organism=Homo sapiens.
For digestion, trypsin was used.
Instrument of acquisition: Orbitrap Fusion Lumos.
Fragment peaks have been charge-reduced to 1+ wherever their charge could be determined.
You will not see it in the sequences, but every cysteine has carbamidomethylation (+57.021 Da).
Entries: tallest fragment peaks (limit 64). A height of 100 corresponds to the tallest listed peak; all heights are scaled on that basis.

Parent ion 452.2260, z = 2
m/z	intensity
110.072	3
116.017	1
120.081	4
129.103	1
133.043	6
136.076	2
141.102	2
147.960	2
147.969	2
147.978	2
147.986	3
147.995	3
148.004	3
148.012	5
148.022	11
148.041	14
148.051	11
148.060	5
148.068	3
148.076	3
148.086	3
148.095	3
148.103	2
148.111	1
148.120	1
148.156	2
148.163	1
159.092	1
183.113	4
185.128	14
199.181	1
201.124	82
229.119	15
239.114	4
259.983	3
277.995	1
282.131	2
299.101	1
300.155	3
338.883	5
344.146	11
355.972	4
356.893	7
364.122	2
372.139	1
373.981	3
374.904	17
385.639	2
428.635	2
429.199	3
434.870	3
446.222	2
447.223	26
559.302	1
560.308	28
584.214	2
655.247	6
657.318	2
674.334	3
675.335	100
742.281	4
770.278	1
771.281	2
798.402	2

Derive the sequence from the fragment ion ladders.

The precursor sits at m/z 452.2260 with charge 2+, so the neutral mass is 902.437 Da.

y fragments, read from the C-terminus, starting with one water and one proton (19.018):
y1 185.128: +166.110 = R(+10.01)
y2 300.155: +115.027 = D
y3 447.223: +147.068 = F
y4 560.308: +113.085 = L/I
y5 675.335: +115.027 = D
Last y ion to MH+: 228.11 = a mass that would fit D + L/I, or E + V, or M + P

We read the b series from the N-terminus, starting from a proton (1.007):
b2 229.119: +228.112 = a mass that would fit D + L/I, or E + V, or M + P
b3 344.146: +115.027 = D

Combined: [228.112]DLFDR(+10.01). These steps give only the mass of each gap. L = Leu or Ile.

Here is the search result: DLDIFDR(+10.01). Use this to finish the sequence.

228.112: DL, 228.111 by calculation
Total: 902.437 Da calculated, 902.437 Da from the precursor.

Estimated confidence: near certain, 98%
Peak labels: 120.081 [immonium F], 185.128 [y(1)], 201.124 [a(2)], 229.119 [b(2)], 300.155 [y(2)], 344.146 [b(3)], 447.223 [y(3)], 560.308 [y(4)], 657.318 [y(5)-H2O], 675.335 [y(5)]